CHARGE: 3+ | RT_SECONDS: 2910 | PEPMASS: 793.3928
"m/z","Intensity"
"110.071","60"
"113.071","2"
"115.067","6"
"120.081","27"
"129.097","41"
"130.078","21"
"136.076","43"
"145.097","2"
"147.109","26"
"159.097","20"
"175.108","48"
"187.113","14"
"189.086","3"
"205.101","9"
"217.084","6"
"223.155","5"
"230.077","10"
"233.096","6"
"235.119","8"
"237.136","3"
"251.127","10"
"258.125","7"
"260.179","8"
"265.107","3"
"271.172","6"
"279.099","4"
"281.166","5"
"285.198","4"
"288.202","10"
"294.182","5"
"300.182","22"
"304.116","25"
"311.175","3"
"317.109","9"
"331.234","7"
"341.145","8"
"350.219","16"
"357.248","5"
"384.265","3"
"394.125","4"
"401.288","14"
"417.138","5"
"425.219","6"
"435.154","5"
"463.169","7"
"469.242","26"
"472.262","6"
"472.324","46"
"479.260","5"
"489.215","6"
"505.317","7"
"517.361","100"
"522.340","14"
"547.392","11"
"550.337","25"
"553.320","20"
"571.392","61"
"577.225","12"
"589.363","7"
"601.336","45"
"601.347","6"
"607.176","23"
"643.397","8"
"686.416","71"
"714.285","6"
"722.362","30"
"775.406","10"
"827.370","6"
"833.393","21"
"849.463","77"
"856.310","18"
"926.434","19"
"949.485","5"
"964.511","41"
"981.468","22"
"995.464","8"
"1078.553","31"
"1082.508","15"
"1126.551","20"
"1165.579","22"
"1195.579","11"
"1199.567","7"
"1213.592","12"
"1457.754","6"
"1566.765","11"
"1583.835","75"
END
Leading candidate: SIVLHPSYNDSSNDYDVALLR
Estimated confidence: 99%
Next best: none
Modified residues: none; Formula: C104H160N28O36; Calculated mass: 2377.1550 Da; Precursor error: +0.7 ppm; Backbone bonds with an ion: 10 of 20; Observed mass: 2377.157 Da; Order taken from the database: S1-H5, P6-D10, D14-Y15, L20-R21
Ion assignments: Imm-H at 110.07, Imm-Y at 136.08, y2-17 at 271.17, y2 at 288.20, int NDS at 317.11, int VLH at 350.22, y3-17 at 384.27, int DYD at 394.13, y3 at 401.29, y4 at 472.32, a5 at 522.34, b5 at 550.34, y5 at 571.39, int PSYND at 577.23, y6 at 686.42, y8 at 964.51, y9 at 1078.55, b10 at 1126.55, y10 at 1165.58, b11-18 at 1195.58, b11 at 1213.59

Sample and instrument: Sample species: Acipenser baerii. The proteins were cleaved with trypsin. For these measurements the instrument was Orbitrap Exploris 480.